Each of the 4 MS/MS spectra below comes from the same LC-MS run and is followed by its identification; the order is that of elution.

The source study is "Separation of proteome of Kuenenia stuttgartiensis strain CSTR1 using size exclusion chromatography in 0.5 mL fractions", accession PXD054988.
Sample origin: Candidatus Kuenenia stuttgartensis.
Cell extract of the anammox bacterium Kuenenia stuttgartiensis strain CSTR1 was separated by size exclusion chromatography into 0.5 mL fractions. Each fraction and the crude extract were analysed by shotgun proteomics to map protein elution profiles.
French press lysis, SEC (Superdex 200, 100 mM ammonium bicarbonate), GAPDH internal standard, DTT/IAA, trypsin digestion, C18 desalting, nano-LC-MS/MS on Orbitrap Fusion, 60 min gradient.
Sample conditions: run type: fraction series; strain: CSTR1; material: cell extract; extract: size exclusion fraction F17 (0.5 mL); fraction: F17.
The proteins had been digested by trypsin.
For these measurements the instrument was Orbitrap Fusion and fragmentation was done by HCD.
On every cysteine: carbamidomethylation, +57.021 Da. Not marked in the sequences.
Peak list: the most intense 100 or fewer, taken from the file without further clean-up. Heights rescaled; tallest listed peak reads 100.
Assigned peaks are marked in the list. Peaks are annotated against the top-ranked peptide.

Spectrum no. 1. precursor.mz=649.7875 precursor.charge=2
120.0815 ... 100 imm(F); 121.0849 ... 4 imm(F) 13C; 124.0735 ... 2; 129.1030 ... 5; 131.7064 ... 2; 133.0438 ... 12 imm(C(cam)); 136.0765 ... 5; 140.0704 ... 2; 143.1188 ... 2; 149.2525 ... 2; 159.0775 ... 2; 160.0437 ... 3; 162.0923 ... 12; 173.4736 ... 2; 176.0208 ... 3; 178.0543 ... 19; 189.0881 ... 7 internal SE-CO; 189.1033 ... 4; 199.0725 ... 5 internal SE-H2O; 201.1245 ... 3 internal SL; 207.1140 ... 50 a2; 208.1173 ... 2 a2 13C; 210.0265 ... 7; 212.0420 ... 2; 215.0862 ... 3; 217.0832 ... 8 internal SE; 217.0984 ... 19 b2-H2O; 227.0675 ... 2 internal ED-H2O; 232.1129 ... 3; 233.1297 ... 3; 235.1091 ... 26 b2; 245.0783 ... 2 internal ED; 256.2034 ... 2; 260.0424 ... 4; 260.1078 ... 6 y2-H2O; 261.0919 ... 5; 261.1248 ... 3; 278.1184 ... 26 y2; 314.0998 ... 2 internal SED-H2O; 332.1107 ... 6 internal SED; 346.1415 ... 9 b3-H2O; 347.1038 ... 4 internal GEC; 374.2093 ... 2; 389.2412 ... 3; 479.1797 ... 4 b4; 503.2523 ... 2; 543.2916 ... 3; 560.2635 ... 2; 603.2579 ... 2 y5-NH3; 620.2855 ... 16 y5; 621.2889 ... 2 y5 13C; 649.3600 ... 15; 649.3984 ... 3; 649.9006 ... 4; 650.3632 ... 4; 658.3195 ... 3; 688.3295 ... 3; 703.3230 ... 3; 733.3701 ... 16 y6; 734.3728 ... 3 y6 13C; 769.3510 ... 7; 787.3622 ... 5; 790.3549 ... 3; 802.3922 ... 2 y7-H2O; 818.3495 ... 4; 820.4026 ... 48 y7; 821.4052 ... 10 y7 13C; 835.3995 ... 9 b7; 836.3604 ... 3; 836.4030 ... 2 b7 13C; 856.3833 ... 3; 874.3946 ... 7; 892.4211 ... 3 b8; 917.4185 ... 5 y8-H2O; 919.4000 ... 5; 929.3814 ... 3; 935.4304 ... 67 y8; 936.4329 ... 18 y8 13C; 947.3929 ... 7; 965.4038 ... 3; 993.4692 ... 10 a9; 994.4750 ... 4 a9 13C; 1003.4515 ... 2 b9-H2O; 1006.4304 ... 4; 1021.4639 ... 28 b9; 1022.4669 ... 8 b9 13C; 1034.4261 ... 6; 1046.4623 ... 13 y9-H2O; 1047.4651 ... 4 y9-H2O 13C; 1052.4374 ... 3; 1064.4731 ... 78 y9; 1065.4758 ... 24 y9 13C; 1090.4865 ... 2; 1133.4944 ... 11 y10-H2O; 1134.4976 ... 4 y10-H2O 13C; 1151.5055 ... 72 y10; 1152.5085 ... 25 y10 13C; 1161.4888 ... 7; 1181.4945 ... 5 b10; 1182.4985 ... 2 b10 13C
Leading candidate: FSEDSLRGECV (almost certain)

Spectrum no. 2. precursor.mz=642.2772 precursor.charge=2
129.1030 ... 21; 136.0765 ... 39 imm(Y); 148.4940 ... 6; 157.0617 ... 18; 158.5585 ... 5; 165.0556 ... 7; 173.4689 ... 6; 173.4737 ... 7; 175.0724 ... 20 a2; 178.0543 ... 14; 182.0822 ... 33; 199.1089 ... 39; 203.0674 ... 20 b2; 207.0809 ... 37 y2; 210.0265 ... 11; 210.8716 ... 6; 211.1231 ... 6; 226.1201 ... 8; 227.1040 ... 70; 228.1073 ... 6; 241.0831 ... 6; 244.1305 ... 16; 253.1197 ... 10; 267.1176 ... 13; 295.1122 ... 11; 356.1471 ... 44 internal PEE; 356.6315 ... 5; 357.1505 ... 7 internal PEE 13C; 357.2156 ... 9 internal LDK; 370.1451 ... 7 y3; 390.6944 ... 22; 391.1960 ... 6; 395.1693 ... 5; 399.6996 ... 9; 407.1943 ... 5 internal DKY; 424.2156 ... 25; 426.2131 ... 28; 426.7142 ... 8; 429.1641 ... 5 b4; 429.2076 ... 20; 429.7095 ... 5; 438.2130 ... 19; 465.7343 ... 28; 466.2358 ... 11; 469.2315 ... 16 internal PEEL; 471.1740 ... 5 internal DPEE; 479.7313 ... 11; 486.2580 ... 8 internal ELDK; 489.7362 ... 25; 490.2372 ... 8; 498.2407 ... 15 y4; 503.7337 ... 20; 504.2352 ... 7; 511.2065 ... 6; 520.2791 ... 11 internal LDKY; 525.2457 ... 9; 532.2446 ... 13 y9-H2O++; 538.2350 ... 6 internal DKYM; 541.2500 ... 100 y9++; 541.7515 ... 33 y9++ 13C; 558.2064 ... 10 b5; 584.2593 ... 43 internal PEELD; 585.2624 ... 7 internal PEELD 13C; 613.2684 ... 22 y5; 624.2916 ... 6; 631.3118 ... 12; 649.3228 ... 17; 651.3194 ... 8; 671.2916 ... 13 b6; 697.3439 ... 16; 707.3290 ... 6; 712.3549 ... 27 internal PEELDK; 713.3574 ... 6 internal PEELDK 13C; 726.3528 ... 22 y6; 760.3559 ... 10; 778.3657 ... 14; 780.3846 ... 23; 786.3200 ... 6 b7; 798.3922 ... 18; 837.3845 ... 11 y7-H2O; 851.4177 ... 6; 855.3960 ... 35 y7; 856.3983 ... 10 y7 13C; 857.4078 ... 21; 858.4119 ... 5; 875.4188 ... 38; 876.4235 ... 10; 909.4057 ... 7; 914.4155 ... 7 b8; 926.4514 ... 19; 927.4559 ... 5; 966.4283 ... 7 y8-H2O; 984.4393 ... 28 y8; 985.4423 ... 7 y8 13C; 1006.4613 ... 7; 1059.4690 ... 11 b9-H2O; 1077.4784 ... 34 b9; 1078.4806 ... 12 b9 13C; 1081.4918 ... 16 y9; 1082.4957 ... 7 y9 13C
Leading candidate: SDPEELDKYMG (almost certain)

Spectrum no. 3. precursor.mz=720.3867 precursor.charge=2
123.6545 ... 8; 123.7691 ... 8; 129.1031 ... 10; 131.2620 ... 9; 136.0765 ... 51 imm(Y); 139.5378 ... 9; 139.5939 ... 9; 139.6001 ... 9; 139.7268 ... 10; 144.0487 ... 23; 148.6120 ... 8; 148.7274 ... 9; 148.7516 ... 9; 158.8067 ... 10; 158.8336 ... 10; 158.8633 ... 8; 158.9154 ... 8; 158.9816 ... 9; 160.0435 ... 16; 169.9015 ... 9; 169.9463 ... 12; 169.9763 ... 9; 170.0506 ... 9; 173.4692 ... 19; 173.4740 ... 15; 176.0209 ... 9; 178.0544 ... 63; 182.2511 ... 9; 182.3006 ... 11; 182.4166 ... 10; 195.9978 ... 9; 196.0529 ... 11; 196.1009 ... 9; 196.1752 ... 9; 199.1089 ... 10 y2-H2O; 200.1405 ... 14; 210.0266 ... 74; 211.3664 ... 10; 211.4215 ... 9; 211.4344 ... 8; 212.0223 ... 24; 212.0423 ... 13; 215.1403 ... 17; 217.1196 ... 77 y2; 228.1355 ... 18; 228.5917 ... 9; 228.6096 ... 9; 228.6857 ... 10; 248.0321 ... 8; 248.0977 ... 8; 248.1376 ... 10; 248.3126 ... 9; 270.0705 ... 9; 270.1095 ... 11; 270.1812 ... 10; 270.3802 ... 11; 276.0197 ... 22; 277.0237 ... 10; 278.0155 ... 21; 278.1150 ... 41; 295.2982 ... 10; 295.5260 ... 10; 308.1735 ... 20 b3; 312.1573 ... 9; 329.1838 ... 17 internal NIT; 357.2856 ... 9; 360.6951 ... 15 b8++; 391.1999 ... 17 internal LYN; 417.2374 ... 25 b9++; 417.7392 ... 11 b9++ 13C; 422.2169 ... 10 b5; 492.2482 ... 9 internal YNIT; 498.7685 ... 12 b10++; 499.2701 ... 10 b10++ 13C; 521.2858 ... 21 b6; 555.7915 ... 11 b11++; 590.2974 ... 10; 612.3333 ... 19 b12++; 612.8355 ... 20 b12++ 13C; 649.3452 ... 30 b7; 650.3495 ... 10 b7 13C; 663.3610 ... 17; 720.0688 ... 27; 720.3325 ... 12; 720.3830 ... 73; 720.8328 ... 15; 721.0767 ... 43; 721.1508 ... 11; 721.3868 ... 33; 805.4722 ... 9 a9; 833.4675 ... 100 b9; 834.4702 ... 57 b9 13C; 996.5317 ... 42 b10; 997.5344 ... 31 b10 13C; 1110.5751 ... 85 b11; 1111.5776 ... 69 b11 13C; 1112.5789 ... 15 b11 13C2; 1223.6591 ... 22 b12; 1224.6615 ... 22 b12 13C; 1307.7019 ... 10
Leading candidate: VAHGGVQALYNITP (almost certain)

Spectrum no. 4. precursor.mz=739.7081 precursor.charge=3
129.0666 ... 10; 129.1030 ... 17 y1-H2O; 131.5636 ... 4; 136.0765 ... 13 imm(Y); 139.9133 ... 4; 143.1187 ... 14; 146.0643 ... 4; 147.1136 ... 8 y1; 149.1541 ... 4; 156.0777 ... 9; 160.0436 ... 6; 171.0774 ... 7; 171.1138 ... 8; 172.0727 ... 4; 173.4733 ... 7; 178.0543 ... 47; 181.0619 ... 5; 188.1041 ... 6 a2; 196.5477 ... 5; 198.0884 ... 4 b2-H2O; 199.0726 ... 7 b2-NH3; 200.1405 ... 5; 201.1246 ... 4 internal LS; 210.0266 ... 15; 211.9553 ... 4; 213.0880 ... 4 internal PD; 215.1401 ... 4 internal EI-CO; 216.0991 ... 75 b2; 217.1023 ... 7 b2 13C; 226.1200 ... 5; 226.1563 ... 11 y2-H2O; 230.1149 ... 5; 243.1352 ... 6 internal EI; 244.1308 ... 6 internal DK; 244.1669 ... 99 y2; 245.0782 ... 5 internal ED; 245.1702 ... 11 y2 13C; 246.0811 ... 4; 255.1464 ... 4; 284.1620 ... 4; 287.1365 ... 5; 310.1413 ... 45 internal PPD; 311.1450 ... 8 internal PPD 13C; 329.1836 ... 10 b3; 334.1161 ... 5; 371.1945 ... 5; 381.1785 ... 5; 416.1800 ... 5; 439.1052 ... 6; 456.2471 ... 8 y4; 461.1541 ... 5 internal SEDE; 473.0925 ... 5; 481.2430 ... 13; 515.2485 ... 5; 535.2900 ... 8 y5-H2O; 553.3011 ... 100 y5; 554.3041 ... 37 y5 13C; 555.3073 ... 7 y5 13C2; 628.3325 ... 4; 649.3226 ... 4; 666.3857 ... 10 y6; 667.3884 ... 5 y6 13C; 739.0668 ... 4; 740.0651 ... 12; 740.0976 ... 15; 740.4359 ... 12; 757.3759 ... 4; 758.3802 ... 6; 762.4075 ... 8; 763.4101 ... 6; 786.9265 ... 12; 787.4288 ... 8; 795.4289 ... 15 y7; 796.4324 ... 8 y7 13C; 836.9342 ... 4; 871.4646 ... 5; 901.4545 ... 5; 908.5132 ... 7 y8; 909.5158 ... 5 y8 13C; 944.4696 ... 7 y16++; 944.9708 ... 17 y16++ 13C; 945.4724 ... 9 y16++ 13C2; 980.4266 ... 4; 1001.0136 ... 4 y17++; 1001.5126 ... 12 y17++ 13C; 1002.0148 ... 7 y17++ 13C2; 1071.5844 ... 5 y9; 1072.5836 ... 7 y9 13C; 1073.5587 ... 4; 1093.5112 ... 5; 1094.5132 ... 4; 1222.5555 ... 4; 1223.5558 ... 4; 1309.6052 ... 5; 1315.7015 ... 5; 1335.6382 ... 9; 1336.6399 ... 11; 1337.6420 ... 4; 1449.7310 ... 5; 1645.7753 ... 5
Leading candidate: TNLSEDEIDKYIEIPPDPK as its M+1 isotope (almost certain)